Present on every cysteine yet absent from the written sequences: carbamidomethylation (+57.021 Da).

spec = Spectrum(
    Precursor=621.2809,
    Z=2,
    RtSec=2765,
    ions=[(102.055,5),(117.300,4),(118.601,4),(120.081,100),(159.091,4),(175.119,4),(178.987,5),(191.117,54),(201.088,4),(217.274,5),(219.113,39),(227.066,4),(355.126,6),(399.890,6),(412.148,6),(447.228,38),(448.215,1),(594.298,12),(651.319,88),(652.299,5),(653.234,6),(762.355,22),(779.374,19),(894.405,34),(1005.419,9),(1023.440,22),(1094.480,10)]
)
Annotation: 175.12 y1; 447.23 y4; 594.30 y5; 651.32 y6; 779.37 y7; 894.41 y8; 1023.44 y9; 1094.48 y10; 219.11 b2; 762.36 y7-17; 191.12 a2; 201.09 internal AE; 102.06 imm E; 120.08 imm F
Ranked matches: {"FAEDQGFGTNR": "99%"}
Theoretical neutral mass: 1240.5473 Da
Backbone bonds with an ion: 8 of 10
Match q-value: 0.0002
From protein: Dynein axonemal heavy chain 7 (Dhc36C, A0A6H2EJG3)
Organism: Drosophila melanogaster
Measured neutral mass: 1240.547 Da
Stretches of unproven order: G8-N10

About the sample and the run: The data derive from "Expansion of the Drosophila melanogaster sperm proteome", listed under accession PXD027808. The analysed material came from Drosophila melanogaster. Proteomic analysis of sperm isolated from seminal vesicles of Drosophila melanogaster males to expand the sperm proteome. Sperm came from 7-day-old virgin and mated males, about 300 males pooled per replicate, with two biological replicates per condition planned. Conditions of this sample: strain: w1118; material: sperm from seminal vesicles; time: 7 days old; medium: cornmeal medium. Protein cleavage by trypsin. Instrument | Q Exactive.